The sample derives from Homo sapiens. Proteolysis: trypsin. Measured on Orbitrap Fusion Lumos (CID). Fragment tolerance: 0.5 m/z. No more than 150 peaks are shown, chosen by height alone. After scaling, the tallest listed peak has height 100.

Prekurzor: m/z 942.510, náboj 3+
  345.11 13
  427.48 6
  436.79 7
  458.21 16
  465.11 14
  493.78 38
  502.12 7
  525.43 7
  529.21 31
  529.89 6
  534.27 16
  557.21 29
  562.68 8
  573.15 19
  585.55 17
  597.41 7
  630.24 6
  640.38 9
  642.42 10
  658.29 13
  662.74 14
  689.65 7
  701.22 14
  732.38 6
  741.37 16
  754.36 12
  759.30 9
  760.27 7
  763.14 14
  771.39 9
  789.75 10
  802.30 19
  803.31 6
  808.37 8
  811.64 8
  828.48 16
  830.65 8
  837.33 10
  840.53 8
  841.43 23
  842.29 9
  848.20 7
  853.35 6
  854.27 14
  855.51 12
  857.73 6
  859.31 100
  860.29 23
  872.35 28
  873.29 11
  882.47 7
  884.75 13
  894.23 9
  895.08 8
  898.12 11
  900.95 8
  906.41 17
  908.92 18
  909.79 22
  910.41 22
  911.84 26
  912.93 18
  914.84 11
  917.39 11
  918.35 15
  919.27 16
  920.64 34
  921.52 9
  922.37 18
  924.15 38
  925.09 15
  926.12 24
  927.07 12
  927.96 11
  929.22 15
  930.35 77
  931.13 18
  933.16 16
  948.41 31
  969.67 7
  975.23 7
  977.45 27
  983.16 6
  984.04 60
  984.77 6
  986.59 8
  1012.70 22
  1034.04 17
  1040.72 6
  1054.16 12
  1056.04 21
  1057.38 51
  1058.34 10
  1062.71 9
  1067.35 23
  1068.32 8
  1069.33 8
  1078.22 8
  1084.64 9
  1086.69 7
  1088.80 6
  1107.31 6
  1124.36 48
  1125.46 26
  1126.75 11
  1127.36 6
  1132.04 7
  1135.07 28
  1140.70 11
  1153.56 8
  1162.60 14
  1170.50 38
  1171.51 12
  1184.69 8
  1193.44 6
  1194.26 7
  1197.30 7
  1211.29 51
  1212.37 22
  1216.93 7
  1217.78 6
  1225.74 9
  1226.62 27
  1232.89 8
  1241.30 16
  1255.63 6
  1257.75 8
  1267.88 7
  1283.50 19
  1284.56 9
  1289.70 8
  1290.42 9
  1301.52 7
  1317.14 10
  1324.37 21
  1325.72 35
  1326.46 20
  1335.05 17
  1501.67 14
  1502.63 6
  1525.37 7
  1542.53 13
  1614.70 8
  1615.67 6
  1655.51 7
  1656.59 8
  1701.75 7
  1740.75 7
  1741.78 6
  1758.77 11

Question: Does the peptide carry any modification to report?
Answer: The answer is yes: a TMT 6/10/11-plex tag on the N-terminus and dioxidation on W12.

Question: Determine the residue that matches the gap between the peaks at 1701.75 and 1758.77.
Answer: The peaks are 57.02 apart, matching glycine (G) with residue mass 57.02.

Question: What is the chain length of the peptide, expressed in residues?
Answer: 26 residues.

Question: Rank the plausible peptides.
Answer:
- (tmt)-DLVTTLGGALLW(diox)LSGHAGTQAQGAAR | 0.90

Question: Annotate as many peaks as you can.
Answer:
502.12,y5
573.15,y6
701.22,y7
802.30,y8
859.31,y9
930.35,y10
1067.35,y11
534.27,y11^2+
1124.36,y12
562.68,y12^2+
1211.29,y13
662.74,y14^2+
1542.53,y15
1655.51,y16
828.48,y16^2+
884.75,y17^2+
920.64,y18^2+
977.45,y20^2+
1034.04,y21^2+
1084.64,y22^2+
1135.07,y23^2+
1184.69,y24^2+
1241.30,y25^2+
345.11,b1
458.21,b2
557.21,b3
658.29,b4
759.30,b5
872.35,b6
493.78,b8^2+
1057.38,b9
1170.50,b10
1501.67,b12
1614.70,b13
1701.75,b14
1758.77,b15
948.41,b16^2+
984.04,b17^2+
1012.70,b18^2+
1162.60,b21^2+
1226.62,b22^2+
1290.42,b24^2+
1325.72,b25^2+
1107.31,y12-17
1193.44,y13-18
1317.14,b25-18^2+
529.21,a3
630.24,a4
803.31,y8 isotope
860.29,y9 isotope
873.29,b6 isotope
1058.34,b9 isotope
1068.32,y11 isotope
1125.46,y12 isotope
1171.51,b10 isotope
1212.37,y13 isotope
1502.63,b12 isotope
1615.67,b13 isotope
1656.59,y16 isotope

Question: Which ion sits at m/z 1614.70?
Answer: The signal at m/z 1614.70 is annotated b13: the first 13 residues (DLVTTLGGALLWL), charge 1+.

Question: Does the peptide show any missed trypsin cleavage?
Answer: No missed cleavages.

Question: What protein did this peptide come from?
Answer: Thymidine phosphorylase (TYMP, P19971), residues 304 to 329.

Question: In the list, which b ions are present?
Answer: b1, b2, b3, b4, b5, b6, b8, b9, b10, b12, b13, b14, b15, b16, b17, b18, b21, b22, b24 and b25.